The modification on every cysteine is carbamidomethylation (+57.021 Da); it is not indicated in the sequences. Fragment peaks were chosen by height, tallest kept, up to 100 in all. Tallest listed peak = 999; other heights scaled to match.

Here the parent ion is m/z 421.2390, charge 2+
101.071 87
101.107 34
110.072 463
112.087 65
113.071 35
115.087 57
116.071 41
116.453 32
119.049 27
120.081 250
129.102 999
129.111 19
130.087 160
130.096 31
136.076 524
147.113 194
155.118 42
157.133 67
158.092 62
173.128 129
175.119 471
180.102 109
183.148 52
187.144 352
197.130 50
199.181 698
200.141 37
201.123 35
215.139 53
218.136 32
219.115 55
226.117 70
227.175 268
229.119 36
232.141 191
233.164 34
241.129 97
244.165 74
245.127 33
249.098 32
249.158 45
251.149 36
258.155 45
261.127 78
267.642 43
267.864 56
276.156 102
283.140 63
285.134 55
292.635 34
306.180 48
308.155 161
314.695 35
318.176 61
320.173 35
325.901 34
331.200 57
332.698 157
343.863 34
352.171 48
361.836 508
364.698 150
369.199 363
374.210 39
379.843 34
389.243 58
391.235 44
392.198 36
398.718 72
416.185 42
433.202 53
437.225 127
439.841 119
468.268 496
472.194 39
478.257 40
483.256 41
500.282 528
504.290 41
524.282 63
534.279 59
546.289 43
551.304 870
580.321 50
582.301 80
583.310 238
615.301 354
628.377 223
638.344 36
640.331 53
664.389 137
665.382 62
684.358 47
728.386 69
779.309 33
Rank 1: LLM(+15.99)VHGR (prob. 99%)
Explained intensity: 42%
Cleavages seen: 6 of 6
Measured neutral mass: 840.463 Da
Labelled peaks: 110.072 -> immonium H, 112.087 -> immonium R-NH3, 158.092 -> y1-NH3+, 175.119 -> y1+, 199.181 -> a2+, 227.175 -> b2+, 232.141 -> y2+, 276.156 -> y5-CH4SO++, 308.155 -> y5++, 332.698 -> y6-CH4SO++, 352.171 -> y3-NH3+, 364.698 -> y6++, 369.199 -> y3+, 374.210 -> b3+, 389.243 -> p-CH4SO++, 468.268 -> y4+, 551.304 -> y5-CH4SO+, 615.301 -> y5+, 664.389 -> y6-CH4SO+, 728.386 -> y6+

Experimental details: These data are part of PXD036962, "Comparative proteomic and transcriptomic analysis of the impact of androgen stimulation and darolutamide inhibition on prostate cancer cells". The analysed material came from Homo sapiens. Conditions of this sample: strain: VCaP; material: prostate cancer cell line. Peptides were produced with trypsin as the protease. Data were collected with HCD fragmentation on Q Exactive Plus.